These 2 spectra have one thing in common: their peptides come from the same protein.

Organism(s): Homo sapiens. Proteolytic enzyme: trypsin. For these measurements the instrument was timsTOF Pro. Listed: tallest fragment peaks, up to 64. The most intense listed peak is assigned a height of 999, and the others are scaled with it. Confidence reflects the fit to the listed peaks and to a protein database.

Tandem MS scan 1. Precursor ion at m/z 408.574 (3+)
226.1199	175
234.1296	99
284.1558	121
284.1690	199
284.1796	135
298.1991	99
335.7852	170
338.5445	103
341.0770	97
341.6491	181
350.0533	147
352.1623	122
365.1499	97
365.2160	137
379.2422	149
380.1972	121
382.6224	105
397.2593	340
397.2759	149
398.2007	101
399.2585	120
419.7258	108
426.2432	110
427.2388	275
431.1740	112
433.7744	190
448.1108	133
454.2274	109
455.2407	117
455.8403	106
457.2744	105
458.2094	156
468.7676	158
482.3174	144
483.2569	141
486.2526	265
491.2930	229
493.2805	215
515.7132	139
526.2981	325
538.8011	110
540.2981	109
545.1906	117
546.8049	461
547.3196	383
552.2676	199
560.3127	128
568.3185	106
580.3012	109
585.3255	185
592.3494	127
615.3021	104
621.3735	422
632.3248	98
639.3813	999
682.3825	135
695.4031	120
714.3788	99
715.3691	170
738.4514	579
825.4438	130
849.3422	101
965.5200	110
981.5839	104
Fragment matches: 284.1558: b5-18^2, 284.1690: y2, 379.2422: y3-18, 397.2593: y3, 433.7744: y7^2, 486.2526: b4, 491.2930: y8^2, 493.2805: int IELH, 526.2981: y4, 546.8049: y9-18^2, 585.3255: b5, 621.3735: y5-18, 639.3813: y5, 738.4514: y6, 981.5839: y8
Possible sequences:
* LEDKVIELHK - secure

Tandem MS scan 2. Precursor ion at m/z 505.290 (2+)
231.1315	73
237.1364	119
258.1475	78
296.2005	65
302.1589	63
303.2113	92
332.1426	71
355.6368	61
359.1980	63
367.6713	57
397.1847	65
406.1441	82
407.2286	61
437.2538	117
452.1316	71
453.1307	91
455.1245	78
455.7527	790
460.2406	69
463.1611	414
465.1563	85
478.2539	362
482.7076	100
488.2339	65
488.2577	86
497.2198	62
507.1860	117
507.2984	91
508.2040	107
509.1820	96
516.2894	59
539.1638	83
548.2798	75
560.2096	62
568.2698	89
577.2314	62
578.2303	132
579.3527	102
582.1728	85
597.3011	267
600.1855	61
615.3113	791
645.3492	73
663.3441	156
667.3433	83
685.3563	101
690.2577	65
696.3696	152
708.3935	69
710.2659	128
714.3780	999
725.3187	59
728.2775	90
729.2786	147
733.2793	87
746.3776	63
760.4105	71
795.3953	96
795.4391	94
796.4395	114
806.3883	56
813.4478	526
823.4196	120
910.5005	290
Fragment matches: 231.1315: y2-17, 237.1364: int VH, 296.2005: b3, 359.1980: y3-18, 407.2286: y7^2, 437.2538: int VVHT, 455.7527: y8^2, 460.2406: y4-18, 478.2539: y4, 597.3011: y5-18, 615.3113: y5, 663.3441: int PVVHTE, 696.3696: y6-18, 714.3780: y6, 795.4391: y7-18, 813.4478: y7, 910.5005: y8
Possible sequences:
* VPVVHTETK - secure

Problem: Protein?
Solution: Band 4.1-like protein 3 (EPB41L3, Q9Y2J2).

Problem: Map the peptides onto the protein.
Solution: LEDKVIELHK (263-272), VPVVHTETK (975-983).

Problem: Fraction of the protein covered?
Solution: The peptides include 19 of the 1087 residues of the protein (2%).